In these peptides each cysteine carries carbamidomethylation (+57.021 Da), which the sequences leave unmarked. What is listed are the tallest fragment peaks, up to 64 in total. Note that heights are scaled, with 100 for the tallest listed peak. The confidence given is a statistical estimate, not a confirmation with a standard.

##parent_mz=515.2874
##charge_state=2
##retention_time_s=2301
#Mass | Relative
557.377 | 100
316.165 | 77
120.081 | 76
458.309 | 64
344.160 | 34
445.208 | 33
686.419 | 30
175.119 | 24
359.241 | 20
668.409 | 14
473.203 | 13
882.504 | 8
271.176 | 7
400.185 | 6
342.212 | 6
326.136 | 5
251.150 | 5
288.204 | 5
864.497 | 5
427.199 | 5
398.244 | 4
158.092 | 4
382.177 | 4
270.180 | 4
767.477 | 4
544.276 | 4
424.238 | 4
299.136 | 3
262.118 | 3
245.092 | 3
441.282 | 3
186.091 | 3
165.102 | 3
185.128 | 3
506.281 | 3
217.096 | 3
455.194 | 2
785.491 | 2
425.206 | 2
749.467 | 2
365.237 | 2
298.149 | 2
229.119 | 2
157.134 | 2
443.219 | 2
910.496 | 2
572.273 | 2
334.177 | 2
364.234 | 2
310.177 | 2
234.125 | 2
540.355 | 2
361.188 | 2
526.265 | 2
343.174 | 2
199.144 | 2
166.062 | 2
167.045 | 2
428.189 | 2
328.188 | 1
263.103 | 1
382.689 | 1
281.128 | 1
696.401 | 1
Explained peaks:
175.12  y1 +R
288.20  y2 +I
359.24  y3 +A
458.31  y4 +V
557.38  y5 +V
686.42  y6 +E
785.49  y7 +V
882.50  y8 +N(-nh3)
245.09  b2 +FN(-nh3)
344.16  b3 +V
473.20  b4 +E
572.27  b5 +V
158.09  y1-NH3
271.18  y2-NH3
342.21  y3-NH3
441.28  y4-NH3
540.36  y5-NH3
668.41  y6-H2O
767.48  y7-H2O
864.50  y8-H2O
455.19  b4-H2O
217.10  a2
316.17  a3
445.21  a4
544.28  a5
506.28  prec-H2O(2+)
157.13  internal AI-CO
185.13  internal AI
199.14  internal VV
229.12  internal VE
270.18  internal VVA
310.18  internal VEV-H2O
326.14  internal N(-nh3)VE
328.19  internal VEV
425.21  internal N(-nh3)VEV
120.08  imm. F
First choice: FN(-nh3)VEVVAIR
Chance of being right: 75%
Measured neutral mass: 1028.560 Da

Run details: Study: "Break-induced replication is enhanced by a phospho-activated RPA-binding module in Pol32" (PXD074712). Species listed for the study: Escherichia coli and Saccharomyces cerevisiae. The sample: material: recombinant Trx-Pol32 RBM (aa 248-264) fusion protein expressed in E. coli; treatment: in vitro kinase reaction with TAP-tagged Rim11. Enzyme: trypsin. Acquisition: HCD on Orbitrap Exploris 480.